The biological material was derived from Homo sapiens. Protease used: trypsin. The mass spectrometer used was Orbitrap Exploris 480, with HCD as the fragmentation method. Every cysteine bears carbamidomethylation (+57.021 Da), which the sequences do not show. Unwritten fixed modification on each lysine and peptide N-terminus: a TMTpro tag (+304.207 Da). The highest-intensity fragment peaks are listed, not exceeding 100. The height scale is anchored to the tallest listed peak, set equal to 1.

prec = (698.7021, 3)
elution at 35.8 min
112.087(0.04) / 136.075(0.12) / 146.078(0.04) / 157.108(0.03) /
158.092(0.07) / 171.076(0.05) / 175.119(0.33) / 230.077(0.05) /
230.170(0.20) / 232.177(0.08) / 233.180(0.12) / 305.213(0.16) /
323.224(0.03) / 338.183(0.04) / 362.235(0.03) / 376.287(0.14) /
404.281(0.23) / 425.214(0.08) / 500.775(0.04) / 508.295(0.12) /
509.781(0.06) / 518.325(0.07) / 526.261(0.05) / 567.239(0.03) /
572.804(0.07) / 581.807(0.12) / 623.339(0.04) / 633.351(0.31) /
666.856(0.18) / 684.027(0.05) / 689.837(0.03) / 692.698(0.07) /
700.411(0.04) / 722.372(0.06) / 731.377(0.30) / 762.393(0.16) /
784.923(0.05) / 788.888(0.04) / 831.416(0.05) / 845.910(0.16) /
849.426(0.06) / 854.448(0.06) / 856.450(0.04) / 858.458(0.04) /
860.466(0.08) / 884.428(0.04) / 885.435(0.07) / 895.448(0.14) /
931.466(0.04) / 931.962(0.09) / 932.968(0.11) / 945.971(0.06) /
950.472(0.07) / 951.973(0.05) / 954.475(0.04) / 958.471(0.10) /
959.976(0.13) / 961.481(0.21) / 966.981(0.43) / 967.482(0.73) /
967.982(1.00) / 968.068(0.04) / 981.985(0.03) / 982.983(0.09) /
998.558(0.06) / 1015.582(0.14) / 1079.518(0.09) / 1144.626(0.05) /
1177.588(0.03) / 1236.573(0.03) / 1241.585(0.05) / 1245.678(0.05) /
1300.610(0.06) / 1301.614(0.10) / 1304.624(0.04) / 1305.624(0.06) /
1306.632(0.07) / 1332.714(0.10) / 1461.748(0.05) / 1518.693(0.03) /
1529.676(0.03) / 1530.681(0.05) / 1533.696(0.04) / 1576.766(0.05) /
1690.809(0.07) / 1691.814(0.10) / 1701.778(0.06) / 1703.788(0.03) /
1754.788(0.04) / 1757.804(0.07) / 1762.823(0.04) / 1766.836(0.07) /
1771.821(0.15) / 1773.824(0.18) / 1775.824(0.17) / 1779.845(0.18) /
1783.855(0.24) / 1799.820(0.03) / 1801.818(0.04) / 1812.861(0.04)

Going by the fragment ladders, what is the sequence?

With a charge of 3+, the precursor at m/z 698.7021 amounts to 2093.084 Da as a neutral molecule.

The y ions, taken from the C-terminus, build up from water plus a proton (19.018):
y1 175.119: +156.101 = R
y2 338.183: +163.064 = Y
y3 425.214: +87.031 = S
y4 526.261: +101.047 = T
y6 1015.582: +489.321 = maybe G + K(+304.21); order not shown
y7 1144.626: +129.044 = E
y8 1245.678: +101.052 = T
y9 1332.714: +87.036 = S
y10 1461.748: +129.034 = E
y11 1576.766: +115.018 = D
y12 1690.809: +114.043 = N
Taking the last y ion from MH+ leaves 403.28 = V with the terminal +304.21

The b ladder begins at 1.007 (a proton) and is read from the N-terminus:
b1 404.281: +403.274 = V with the terminal +304.21
b2 518.325: +114.044 = N
b3 633.351: +115.026 = D
b4 762.393: +129.042 = E
b5 849.426: +87.033 = S
b6 950.472: +101.046 = T
b7 1079.518: +129.046 = E

From these steps alone: VNDESTE{489.321}TSYR.

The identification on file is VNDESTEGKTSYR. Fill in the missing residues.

GK[TMTpro] weighs 489.324, for the gap of 489.321.
Its calculated mass is 2093.089 Da, and the precursor gives 2093.084.

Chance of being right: 0.99
Assigned peaks:
175.119 → y1
633.351 → b3
731.377 → y10++
404.281 → b1
666.856 → y9++
762.393 → b4
305.213 → cleaved tag
845.910 → y12++
1015.582 → y6
376.287 → a1
136.075 → Y immonium
508.295 → y6++
1332.714 → y9
1691.814 → y12 isotope
1079.518 → b7
425.214 → y3
518.325 → b2
692.698 → parent-H2O+++
1690.809 → y12
158.092 → y1-NH3
950.472 → b6
722.372 → y10-H2O++
849.426 → b5
998.558 → y6-NH3
951.973 → b12-NH3++
831.416 → b5-H2O
1576.766 → y11
1461.748 → y10
1144.626 → y7
526.261 → y4
784.923 → b9++
1245.678 → y8
338.183 → y2
623.339 → y8++
788.888 → y11++
112.087 → R-NH3 immonium
157.108 → y1-H2O